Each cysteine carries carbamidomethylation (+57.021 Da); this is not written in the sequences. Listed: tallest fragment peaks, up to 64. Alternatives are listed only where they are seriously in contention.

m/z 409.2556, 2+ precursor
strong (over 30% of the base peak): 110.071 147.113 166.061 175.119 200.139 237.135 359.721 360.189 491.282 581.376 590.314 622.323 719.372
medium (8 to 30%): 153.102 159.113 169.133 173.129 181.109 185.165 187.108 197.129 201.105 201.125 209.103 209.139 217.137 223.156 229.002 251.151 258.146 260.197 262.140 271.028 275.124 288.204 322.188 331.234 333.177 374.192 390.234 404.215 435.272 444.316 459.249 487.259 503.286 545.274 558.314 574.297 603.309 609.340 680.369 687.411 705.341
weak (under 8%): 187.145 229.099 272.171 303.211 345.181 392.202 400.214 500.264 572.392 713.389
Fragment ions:
  110.07 Imm-H
  147.11 y1
  209.14 a2
  237.14 b2
  260.20 y2
  322.19 int HLA
  331.23 y3
  359.72 y6²⁺
  374.19 b3
  435.27 int HLAL
  444.32 y4
  459.25 int HHLA
  558.31 b5
  581.38 y5
Best candidate: VHHLALK
Confidence in the match: firm
Modifications: none
Monoisotopic mass: 816.4970 Da
Precursor error: -0.4 ppm
Share of listed intensity explained: 31%
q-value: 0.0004
Organism: Homo sapiens
Neutral mass: 816.497 Da
Stretches of unproven order: none

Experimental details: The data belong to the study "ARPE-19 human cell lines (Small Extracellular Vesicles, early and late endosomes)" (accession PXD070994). Sample organism: Homo sapiens. Sample conditions: strain: ARPE-19; material: late endosomes; genotype: wild type. Proteolysis: trypsin. Recorded on Q Exactive HF.